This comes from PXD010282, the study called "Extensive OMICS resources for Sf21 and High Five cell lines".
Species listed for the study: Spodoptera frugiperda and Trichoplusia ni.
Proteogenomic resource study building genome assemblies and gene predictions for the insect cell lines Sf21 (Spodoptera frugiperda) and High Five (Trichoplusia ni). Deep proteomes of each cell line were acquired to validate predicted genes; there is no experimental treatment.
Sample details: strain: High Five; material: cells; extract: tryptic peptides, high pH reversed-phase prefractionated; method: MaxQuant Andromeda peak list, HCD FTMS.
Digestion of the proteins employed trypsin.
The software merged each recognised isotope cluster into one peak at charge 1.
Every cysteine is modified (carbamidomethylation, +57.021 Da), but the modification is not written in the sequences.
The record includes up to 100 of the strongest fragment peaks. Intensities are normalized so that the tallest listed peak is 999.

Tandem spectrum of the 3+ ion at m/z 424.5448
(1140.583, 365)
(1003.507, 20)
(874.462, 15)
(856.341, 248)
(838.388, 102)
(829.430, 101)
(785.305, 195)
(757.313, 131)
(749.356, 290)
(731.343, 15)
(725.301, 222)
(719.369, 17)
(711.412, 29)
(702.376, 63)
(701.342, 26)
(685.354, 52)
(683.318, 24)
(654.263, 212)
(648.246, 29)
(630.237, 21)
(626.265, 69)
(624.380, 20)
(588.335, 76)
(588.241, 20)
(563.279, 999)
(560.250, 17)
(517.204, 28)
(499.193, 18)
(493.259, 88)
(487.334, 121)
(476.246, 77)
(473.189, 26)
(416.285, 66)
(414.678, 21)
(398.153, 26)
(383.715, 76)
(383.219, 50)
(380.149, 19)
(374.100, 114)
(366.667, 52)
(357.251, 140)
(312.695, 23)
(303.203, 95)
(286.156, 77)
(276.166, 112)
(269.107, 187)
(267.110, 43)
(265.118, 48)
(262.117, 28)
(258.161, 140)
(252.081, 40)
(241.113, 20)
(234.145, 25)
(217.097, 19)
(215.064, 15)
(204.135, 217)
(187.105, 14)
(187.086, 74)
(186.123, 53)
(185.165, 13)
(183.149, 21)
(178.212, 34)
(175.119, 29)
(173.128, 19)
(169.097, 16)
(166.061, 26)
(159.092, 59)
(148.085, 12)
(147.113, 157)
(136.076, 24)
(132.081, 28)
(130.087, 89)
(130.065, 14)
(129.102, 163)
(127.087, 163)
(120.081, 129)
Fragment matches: [(147.11, "y1 +K"), (204.14, "y2 +G"), (303.20, "y3 +V"), (416.29, "y4 +L"), (624.38, "y6 +HA"), (312.70, "y6 2+"), (711.41, "y7 +S"), (1003.51, "y9 +EY"), (1140.58, "y10 +H"), (269.11, "b2 +MH"), (398.15, "b3 +E"), (648.25, "b5 +YS"), (785.31, "b6 +H"), (856.34, "b7 +A"), (129.10, "y1-H2O"), (130.09, "y1-NH3"), (186.12, "y2-H2O"), (187.11, "y2-NH3"), (493.26, "y9-H2O 2+"), (630.24, "b5-H2O"), (241.11, "a2"), (757.31, "a6"), (517.20, "HEYS internal"), (136.08, "Y immonium")]
Assignment: MHEYSHALVGK (prob. 0.99)
Calculated mass: 1270.6128 Da
Mass error: -0.2 ppm
Cleavages seen: 10 of 10
Source protein: N(G),N(G)-dimethylarginine dimethylaminohydrolase 1 (LOC113500184, A0A7E5W7W9)
Residues: 5-15
Protein's organism: Trichoplusia ni